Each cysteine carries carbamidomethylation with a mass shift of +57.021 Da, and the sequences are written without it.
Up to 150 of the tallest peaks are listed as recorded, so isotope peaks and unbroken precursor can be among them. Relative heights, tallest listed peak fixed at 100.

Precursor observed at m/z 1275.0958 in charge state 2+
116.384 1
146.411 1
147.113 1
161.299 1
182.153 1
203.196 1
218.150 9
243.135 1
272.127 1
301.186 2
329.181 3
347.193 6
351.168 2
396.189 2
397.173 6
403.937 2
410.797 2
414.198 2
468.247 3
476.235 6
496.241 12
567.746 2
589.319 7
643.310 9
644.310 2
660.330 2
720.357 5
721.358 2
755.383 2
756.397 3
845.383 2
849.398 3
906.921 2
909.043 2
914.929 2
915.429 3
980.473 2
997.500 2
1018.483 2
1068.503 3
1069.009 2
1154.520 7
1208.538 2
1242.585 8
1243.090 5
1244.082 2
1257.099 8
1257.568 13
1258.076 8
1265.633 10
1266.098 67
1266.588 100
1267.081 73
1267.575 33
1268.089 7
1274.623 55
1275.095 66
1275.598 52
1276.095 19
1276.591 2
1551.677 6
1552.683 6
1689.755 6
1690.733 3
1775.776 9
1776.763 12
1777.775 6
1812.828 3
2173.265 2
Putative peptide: QIGDVFISHSQEETQ[Deamidated]EMLEEAK (prob. 0.85) / QIGDVFISHSQEETQEMLEEAK picked at isotope +1 (prob. 0.05) / QIGDVFISHSQ[Deamidated]EETQEMLEEAK (prob. 0.05)
Theoretical neutral mass: 2548.1639 Da
Mass error: +5.1 ppm
Share of listed intensity explained: 47%
Source protein: Prefoldin subunit 4 (PFDN4, Q9NQP4)
Protein positions: 70-91
Taxon: Homo sapiens
Neutral mass: 2548.177 Da
Residues the ladder does not order: Q1-I2, G3-D4, V5-F6, S10-E12, E13-Q15
Peak assignments for the first candidate: y1+ (147.113), y2+ (218.150), internal LE (243.135), internal GDV (272.127), y3-H2O+ (329.181), y3+ (347.193), b4-H2O+ (396.189), b4-NH3+ (397.173), b4+ (414.198), y4+ (476.235), b5-NH3+ (496.241), y5+ (589.319), b6-NH3+ (643.310), b6-NH3+ isotope (644.310), b6+ (660.330), y6+ (720.357), y6+ isotope (721.358), b7-NH3+ (756.397), y7+ (849.398), b16++ (915.429), b9-NH3+ (980.473), b9+ (997.500), y18++ (1068.503), y18++ isotope (1069.009), y20++ (1154.520), y10+ (1208.538), prec-H2O++ (1266.098), prec++ (1275.095), prec++ isotope (1275.598), prec++ 2nd isotope (1276.095), prec++ 3rd isotope (1276.591), y14+ (1689.755), y15+ (1776.763), y15+ isotope (1777.775)

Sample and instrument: The sample was sourced from Homo sapiens. Precursor fragmentation: HCD.